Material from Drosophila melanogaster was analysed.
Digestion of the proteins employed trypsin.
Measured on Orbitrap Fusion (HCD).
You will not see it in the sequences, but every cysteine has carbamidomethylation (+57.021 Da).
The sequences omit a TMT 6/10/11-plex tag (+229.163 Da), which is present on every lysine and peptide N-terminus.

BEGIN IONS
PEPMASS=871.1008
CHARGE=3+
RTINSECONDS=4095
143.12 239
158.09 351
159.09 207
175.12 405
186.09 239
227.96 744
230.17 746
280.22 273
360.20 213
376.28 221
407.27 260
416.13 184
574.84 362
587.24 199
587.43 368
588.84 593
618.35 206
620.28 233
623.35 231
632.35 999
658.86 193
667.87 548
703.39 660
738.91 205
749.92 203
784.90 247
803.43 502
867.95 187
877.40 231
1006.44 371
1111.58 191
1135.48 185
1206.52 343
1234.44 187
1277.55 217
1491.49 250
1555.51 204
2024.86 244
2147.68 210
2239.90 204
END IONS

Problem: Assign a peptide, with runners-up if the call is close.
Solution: {"KPESFESAAAEEAWMENAR": "99%"}

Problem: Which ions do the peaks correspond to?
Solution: 632.35: b_7++, 230.17: whole tag, 703.39: b_9++, 588.84: b_6++, 667.87: b_8++, 803.43: b_11++, 175.12: y_1, 1006.44: y_8, 587.43: b_1, 158.09: y_1-NH3, 1206.52: y_10, 407.27: b_3++, 2024.86: y_18, 186.09: internal NA, 620.28: y_5, 877.40: y_7, 623.35: b_7-H2O++, 1277.55: y_11, 360.20: y_3, 159.09: Imm-W, 738.91: b_10++, 658.86: b_8-H2O++, 867.95: b_12++, 1135.48: y_9

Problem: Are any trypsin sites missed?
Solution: Zero.

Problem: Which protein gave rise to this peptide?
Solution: JIL-1 anchoring and stabilizing protein, isoform A (Jasper, Q9VAA9), residues 247 to 265.